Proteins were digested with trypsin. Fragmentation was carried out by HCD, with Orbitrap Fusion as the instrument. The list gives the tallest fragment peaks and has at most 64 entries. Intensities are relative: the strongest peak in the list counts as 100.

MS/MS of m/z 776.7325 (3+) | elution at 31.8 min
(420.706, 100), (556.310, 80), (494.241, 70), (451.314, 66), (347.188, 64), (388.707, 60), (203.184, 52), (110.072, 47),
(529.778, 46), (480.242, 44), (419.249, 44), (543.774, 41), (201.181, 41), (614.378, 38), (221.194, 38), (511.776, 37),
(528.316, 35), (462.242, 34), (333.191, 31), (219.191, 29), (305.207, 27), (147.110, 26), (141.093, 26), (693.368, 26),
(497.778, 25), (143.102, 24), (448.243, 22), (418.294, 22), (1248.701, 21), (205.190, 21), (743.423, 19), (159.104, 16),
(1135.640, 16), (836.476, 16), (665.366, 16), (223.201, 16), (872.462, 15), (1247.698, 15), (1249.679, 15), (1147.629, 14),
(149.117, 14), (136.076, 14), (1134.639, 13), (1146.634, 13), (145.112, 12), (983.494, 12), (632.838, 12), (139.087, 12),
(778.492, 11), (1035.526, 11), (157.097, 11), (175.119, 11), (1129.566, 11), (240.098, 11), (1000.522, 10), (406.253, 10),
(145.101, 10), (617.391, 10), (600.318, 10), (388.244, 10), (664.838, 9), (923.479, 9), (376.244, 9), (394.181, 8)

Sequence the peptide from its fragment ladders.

With m/z 776.7325 and charge 3+, the precursor has a neutral mass of 2327.176 Da.

y series from the C-terminal end, starting value H2O + H+ (19.018):
y1 451.314: +432.296 = K(+304.21)
y2 614.378: +163.064 = Y
y3 743.423: +129.045 = E
y4 872.462: +129.039 = E
y5 1000.522: +128.060 = Q
y6 1129.566: +129.044 = E
Last y -> MH+ (whole peptide): 1198.62 = an open gap

b series, N-terminal residue first, counted from a proton (1.007):
b1 419.249: +418.242 = N with the terminal +304.21
b2 556.310: +137.061 = H
b3 693.368: +137.058 = H

Given the precursor mass, the b ion at 693.368 and the y ion at 1129.566 break bonds that are 506.26 apart: an open gap

Reading, N- to C-terminus: [iTRAQ8plex]-NHH<506.26>EQEEYK[iTRAQ8plex] (unresolved stretches are given as masses).

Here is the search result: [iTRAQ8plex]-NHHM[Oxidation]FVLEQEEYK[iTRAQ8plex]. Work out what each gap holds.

- M[Oxidation]FVL: calculated 506.256, observed 506.26
Its calculated mass is 2327.183 Da, and the precursor gives 2327.176.

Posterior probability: 99%
Ion assignments: 451.31 (y1), 614.38 (y2), 743.42 (y3), 872.46 (y4), 1000.52 (y5), 1129.57 (y6), 419.25 (b1), 556.31 (b2), 693.37 (b3), 347.19 (b3^2+), 420.71 (b4^2+), 494.24 (b5^2+), 543.77 (b6^2+), 600.32 (b7^2+), 664.84 (b8^2+), 983.49 (y5-NH3), 923.48 (b5-CH4SO), 528.32 (a2), 394.18 (int. M[Oxidation]FV), 110.07 (imm H), 136.08 (imm Y)